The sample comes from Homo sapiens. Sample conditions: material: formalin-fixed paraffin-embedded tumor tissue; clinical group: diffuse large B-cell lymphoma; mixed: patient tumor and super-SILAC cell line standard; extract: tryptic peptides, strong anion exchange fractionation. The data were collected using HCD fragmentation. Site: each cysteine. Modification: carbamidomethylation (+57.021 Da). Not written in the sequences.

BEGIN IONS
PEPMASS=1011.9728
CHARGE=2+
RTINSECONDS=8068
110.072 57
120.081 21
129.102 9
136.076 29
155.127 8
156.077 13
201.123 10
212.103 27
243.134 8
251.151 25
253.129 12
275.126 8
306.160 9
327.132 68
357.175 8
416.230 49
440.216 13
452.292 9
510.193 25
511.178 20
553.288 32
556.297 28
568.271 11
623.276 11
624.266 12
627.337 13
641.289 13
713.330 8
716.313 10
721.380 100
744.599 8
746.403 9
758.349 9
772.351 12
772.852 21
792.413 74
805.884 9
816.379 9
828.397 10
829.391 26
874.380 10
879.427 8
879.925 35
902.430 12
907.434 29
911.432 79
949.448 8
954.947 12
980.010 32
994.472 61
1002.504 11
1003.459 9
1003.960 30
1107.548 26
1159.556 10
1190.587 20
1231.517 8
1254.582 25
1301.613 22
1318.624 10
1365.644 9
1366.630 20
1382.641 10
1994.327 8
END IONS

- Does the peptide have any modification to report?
  Yes, the peptide bears oxidation on M8.

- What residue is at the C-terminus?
  Phenylalanine, F.

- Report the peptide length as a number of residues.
  Peptide length = 18 residues.

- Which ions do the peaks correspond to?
  416.230 y3+ +HLF
553.288 y4+ +H
721.380 y6+ +PA
792.413 y7+ +A
907.434 y8+ +D
994.472 y9+ +S
1107.548 y10+ +L
1254.582 y11+ +M(+15.99)
1382.641 y12+ +Q
805.884 y14++ +DL
911.432 y16++ +PN
954.947 y17++ +S
641.289 b6+
1231.517 b11+
1190.587 y11-CH4SO+
1365.644 y12-NH3+
879.427 y16-CH4SO++
902.430 y16-H2O++
510.193 b5-H2O+
511.178 b5-NH3+
623.276 b6-H2O+
624.266 b6-NH3+
1003.459 p-NH3++
201.123 int(LS)
212.103 int(PN)
251.151 int(HL)
275.126 int(HH)
327.132 int(PND)
357.175 int(DLQ)
440.216 int(PNDL)
556.297 int(PAHHL)
568.271 int(PNDLQ)
110.072 immonium H
120.081 immonium F

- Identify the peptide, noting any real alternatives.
  NSPNDLQM(+15.99)LSDAPAHHLF
Match confidence: 0.99

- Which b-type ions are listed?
  b6 and b11.